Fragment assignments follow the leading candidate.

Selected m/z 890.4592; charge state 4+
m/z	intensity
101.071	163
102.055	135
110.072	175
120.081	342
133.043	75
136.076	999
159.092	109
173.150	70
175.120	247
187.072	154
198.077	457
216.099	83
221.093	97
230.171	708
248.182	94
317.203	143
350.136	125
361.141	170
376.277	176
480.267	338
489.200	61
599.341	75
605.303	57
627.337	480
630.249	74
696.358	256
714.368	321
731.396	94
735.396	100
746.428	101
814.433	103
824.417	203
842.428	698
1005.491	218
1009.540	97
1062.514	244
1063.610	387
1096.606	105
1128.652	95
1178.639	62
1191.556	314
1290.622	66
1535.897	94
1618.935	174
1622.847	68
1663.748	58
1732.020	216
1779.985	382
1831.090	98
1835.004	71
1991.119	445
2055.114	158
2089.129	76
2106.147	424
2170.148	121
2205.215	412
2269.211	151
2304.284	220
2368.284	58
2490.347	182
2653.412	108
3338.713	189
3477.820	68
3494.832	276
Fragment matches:
Imm-Q	101.07
Imm-E	102.06
Imm-F	120.08
Imm-C(cam)	133.04
Imm-Y	136.08
y1	175.12
GE internal	187.07
SQ internal	216.10
YG internal	221.09
whole tag	230.17
b1	317.20
YGE internal	350.14
b2	480.27
y11^3	599.34
y5	605.30
b3	627.34
b4-18	696.36
b4	714.37
a5	814.43
b5-18	824.42
b5	842.43
b6	1005.49
b7	1062.51
y7	1063.61
y8	1178.64
b8	1191.56
b9	1290.62
y9	1535.90
y10-64	1618.94
y11-64	1732.02
y12-64	1831.09
y13-64	1991.12
y13	2055.11
y14-64	2106.15
y14	2170.15
y15-64	2205.22
y15	2269.21
y16-64	2304.28
y16	2368.28
y18-64	2490.35
y19-64	2653.41
Potential peptides:
1. [+229.1629]-SYFSQYGEVVDC[+57.0215]VIM[+15.9949]K[+229.1629]DK[+229.1629]TTNQSR | very high
PTMs: a TMT 6/10/11-plex tag on the N-terminus, carbamidomethylation on C12, oxidation on M15, a TMT 6/10/11-plex tag on K16 and a TMT 6/10/11-plex tag on K18; Formula: C146[13C]12H251N36[15N]3O49S2; Backbone bonds with an ion: 17 of 23; From protein: DAZ-associated protein 1 (DAZAP1, Q96EP5); Species: Homo sapiens

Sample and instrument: Organism of origin: Homo sapiens. Experimental condition: strain: iPSC line with NKX2-1 GFP and SFTPC tdTomato reporters; material: iPSC-derived alveolar epithelial type 2 cells; genotype: doxycycline-inducible KRAS G12D in AAVS1; extract: whole proteome; tmt mix: doxycycline vs vehicle. Digested with trypsin. Data acquired on Q Exactive HF-X. The peak lists were processed by MaxQuant, which moves fragments of known charge to their 1+ m/z.